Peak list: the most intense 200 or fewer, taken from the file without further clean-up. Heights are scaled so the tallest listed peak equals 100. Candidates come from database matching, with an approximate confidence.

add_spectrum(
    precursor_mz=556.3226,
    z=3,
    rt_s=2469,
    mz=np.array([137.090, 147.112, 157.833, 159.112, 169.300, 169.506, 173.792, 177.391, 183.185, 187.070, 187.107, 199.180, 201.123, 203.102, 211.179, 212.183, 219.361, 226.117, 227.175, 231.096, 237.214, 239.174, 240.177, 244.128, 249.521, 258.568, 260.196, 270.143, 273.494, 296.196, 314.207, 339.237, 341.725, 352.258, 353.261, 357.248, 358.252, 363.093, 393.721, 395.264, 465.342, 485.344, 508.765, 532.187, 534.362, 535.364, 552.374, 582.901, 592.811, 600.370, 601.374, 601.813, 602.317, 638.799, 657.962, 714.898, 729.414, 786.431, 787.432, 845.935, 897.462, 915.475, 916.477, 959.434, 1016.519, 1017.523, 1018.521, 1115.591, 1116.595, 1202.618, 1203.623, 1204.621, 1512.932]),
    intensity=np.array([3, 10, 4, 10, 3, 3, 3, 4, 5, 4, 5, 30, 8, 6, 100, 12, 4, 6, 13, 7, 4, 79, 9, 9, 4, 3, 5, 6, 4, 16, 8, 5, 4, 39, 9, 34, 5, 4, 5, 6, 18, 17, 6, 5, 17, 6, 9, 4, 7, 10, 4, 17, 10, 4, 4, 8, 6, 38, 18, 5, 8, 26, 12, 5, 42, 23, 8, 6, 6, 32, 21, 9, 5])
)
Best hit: (+26.02)-IVIISVTEGEDKPLK
Reliability: highly likely
Mods: an acetaldehyde adduct on the N-terminus | Monoisotopic mass: 1665.9553 Da | Backbone bonds with an ion: 13 of 14 | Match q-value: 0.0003 | Protein's organism: Flavobacterium johnsoniae | Neutral mass: 1665.946 Da | Stretches of unproven order: I1-V2
Assignments: [(147.112, "y1"), (159.112, "int SV-CO"), (187.070, "int EG"), (187.107, "int SV"), (199.180, "int II-CO"), (201.123, "int IS"), (203.102, "int TE-CO"), (211.179, "a2"), (212.183, "a2 isotope"), (227.175, "int II"), (231.096, "int TE"), (239.174, "b2"), (240.177, "b2 isotope"), (244.128, "int DK"), (260.196, "y2"), (296.196, "int IIS-H2O"), (314.207, "int IIS"), (339.237, "y3-H2O"), (352.258, "b3"), (353.261, "b3 isotope"), (357.248, "y3"), (358.252, "y3 isotope"), (393.721, "y7^2+"), (465.342, "b4"), (485.344, "y4"), (508.765, "y9^2+"), (534.362, "b5-H2O"), (535.364, "b5-H2O isotope"), (552.374, "b5"), (592.811, "y11-H2O^2+"), (600.370, "y5"), (601.374, "y5 isotope"), (601.813, "y11^2+"), (602.317, "y11^2+ isotope"), (714.898, "y13^2+"), (729.414, "y6"), (786.431, "y7"), (787.432, "y7 isotope"), (897.462, "y8-H2O"), (915.475, "y8"), (916.477, "y8 isotope"), (1016.519, "y9"), (1017.523, "y9 isotope"), (1018.521, "y9 2nd isotope"), (1115.591, "y10"), (1116.595, "y10 isotope"), (1202.618, "y11"), (1203.623, "y11 isotope"), (1204.621, "y11 2nd isotope")]

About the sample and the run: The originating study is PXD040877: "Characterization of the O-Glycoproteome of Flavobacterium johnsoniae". Derived from Flavobacterium johnsoniae UW101. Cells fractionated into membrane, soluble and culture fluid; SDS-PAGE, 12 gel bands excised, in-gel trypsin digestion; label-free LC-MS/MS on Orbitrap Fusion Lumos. Experimental condition: strain: UW101; material: soluble fraction; extract: SDS-PAGE gel bands, trypsin digest. Proteolysis was carried out with trypsin. Acquired on Orbitrap Fusion Lumos.